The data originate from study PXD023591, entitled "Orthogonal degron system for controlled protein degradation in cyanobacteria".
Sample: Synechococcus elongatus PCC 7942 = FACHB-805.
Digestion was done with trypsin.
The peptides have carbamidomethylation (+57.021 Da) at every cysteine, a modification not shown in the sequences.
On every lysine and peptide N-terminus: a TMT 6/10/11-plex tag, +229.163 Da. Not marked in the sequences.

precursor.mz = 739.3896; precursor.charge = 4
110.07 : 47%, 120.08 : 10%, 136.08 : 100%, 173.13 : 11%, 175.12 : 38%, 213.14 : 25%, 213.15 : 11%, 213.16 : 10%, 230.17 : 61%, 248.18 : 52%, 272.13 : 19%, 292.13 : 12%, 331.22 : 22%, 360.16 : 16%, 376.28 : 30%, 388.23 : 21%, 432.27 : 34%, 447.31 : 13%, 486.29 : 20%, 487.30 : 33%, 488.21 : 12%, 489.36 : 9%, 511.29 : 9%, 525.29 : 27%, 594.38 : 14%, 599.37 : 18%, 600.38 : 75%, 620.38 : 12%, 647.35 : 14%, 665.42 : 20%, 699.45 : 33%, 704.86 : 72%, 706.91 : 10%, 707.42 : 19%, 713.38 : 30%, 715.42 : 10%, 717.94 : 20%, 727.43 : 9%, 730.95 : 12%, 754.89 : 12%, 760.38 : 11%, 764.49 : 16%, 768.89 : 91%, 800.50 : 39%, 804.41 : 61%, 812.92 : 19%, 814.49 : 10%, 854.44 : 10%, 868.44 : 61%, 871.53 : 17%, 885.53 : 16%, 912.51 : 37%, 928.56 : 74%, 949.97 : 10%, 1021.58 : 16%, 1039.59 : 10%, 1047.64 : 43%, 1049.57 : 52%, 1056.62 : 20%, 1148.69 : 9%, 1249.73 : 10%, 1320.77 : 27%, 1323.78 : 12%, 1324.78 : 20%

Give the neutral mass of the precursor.
Using (m/z − 1.00728) × 4, the mass is 2953.529 Da.

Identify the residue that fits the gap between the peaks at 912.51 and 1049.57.
The spacing of 137.06 matches histidine (H), whose residue mass is 137.06.

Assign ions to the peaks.
175.12 y1, 388.23 y3, 487.30 y4, 600.38 y5, 699.45 y6, 800.50 y7, 871.53 y8, 928.56 y9, 1056.62 y10, 486.29 b2, 599.37 b3, 727.43 b4, 912.51 b6, 1049.57 b7, 525.29 b7²⁺, 647.35 b9²⁺, 704.86 b10²⁺, 768.89 b11²⁺, 804.41 b12²⁺, 868.44 b13²⁺, 949.97 b14²⁺, 272.13 y2-NH3, 1039.59 y10-NH3, 760.38 b11-NH3²⁺, 1021.58 a7, 213.16 internal-VL, 292.13 internal-QY, 360.16 internal-PFD, 488.21 internal-PFDQ, 110.07 imm(H), 120.08 imm(F), 136.08 imm(Y), 230.17 tag ion

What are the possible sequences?
QQLQGQHPFDQAQYQGATVLVVNR (confidence 0.99)
Likely interfering peptide: TTPSVVAFAK, charge 2, m/z 739.95; its peaks: 376.28 y1, 432.27 b2, 447.31 y2, 594.38 y3, 665.42 y4, 715.42 b5, 764.49 y5, 814.49 b6, 885.53 b7, 1047.64 y8, 1148.69 y9